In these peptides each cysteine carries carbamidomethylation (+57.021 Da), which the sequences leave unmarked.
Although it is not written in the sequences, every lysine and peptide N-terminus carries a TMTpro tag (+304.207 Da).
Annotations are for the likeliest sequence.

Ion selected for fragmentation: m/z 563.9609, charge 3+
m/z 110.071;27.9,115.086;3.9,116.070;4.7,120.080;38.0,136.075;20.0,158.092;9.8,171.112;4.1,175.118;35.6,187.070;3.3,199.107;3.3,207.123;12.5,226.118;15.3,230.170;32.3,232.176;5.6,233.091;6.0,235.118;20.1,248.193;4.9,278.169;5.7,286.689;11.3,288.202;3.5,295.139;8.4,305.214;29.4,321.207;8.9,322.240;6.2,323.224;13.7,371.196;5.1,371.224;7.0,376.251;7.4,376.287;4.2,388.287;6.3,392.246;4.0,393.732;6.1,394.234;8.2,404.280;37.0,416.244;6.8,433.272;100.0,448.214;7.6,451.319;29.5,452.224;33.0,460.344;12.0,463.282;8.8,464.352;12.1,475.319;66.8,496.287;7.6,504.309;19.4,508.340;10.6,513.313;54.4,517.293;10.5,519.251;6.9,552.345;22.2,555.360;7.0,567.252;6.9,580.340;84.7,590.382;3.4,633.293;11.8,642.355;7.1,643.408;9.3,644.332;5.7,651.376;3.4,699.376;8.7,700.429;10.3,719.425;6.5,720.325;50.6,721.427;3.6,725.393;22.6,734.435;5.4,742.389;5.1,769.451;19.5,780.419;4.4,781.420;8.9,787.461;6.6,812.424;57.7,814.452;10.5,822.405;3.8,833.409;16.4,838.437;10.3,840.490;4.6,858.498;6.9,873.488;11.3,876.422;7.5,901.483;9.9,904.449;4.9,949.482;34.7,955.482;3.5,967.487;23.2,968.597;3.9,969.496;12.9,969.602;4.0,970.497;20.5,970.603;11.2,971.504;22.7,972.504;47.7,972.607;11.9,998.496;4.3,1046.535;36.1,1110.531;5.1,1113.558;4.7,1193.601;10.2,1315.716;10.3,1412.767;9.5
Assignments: y1 = 175.12, y2 = 288.20, y4 = 513.31, y5 = 642.36, y7 = 876.42, y9 = 1110.53, b1 = 433.27, b2 = 580.34, b4 = 814.45, b5 = 901.48, y1-NH3 = 158.09, y4-NH3 = 496.29, y6-CH4SO = 725.39, y7-CH4SO = 812.42, y8-CH4SO = 949.48, y9-CH4SO = 1046.54, y10-CH4SO = 1193.60, b7-CH4SO = 1113.56, a2 = 552.35, a5 = 873.49, immonium H = 110.07, immonium F = 120.08, cleaved tag = 305.21
Candidate: QFPHSM(ox)EPQLR, probability 0.99
Modified residues: oxidation on M6 | Formula: C68[13C]7H117N19[15N]2O21S | Mass error: -1.2 ppm | Order not fixed by the main ion series: P3-H4, P8-Q9

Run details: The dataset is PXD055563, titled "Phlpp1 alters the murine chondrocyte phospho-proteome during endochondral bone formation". Material from Mus musculus was analysed. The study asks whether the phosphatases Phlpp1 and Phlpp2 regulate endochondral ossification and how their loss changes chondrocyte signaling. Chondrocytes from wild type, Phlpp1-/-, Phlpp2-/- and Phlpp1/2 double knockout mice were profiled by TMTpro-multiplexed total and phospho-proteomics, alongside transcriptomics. The sample: material: chondrocytes; extract: total protein (unenriched); fraction: 12. The protease here was trypsin. Mass spectrometer: Orbitrap Fusion Lumos.